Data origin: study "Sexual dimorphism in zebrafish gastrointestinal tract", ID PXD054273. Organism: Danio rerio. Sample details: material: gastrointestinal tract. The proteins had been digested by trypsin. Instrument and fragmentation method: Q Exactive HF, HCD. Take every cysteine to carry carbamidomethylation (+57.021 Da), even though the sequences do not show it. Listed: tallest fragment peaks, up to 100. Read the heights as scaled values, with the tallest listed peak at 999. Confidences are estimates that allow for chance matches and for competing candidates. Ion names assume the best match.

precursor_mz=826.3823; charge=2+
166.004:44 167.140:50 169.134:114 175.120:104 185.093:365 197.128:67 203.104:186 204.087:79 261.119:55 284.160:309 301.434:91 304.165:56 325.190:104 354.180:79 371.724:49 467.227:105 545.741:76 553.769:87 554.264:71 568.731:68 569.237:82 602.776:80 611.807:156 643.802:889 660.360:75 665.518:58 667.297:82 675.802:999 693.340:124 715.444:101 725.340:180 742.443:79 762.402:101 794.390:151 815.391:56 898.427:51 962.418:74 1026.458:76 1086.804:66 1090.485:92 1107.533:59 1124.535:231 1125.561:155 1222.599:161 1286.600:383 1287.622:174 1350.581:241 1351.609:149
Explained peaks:
- y1 +R, 175.120
- y2 +E, 304.165
- y3 +Y, 467.227
- y10, 1350.581
- y10^2, 675.802
- y11^2 +V, 725.340
- b2 +TT, 203.104
- y6-64, 815.391
- y7-64, 962.418
- y8-64, 1090.485
- y8-18^2, 568.731
- y8-17^2, 569.237
- y10-64, 1286.600
- y10-64^2, 643.802
- y10-17^2, 667.297
- y11-64^2, 693.340
- b2-18, 185.093
- b3-18, 284.160
- precursor-64^2, 794.390
- int. PVQ, 325.190
Likeliest peptide: TTVPVQM(+15.99)M(+15.99)HQYER (confidence 90%)
Modifications: oxidation on M7 and oxidation on M8 | Calculated monoisotopic mass: 1650.7494 Da | Precursor error: +0.4 ppm | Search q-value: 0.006